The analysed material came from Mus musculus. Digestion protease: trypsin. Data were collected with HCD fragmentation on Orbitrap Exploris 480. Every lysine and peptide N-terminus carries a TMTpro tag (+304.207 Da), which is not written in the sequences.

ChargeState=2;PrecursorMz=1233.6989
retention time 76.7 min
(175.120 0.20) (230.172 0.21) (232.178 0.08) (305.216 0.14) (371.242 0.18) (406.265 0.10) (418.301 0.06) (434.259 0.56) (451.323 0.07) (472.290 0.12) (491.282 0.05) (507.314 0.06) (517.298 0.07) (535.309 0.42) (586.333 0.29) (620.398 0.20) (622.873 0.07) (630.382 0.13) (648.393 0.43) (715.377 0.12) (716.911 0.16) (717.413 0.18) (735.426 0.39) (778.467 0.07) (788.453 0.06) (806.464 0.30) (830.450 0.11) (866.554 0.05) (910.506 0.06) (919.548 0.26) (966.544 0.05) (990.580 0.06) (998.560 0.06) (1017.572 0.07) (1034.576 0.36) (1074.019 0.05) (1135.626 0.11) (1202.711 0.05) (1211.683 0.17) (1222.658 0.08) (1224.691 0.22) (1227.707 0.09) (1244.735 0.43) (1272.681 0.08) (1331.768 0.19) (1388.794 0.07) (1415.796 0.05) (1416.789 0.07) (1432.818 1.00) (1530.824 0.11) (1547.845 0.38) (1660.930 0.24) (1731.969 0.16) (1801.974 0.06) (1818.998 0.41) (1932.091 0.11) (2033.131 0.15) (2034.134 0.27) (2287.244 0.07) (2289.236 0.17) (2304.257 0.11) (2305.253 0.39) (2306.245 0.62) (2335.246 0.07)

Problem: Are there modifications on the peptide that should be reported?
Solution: No reportable modification.

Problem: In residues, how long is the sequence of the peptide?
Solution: Length: 17 residues.

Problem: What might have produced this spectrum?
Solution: ETISAIDTSPKENTPVR
Assignment confidence: secure, 99%

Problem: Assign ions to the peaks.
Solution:
y1	175.120
intact tag	305.216
y3	371.242
a1	406.265
b1	434.259
y4	472.290
a2	507.314
b2-18	517.298
b2	535.309
y5	586.333
a3	620.398
y8^2	622.873
b3-18	630.382
b3	648.393
y6	715.377
y10^2	716.911
b4-18	717.413
b4	735.426
a5	778.467
b5-18	788.453
b5	806.464
b6	919.548
y15^2	966.544
b7	1034.576
b8	1135.626
b9	1222.658
parent-18^2	1224.691
y8-17	1227.707
y8	1244.735
y9	1331.768
y10-17	1415.796
y10-17 iso1	1416.789
y10	1432.818
y11-17	1530.824
y11	1547.845
y12	1660.930
y13	1731.969
y14-17	1801.974
y14	1818.998
y15	1932.091
y16	2033.131
y16 iso1	2034.134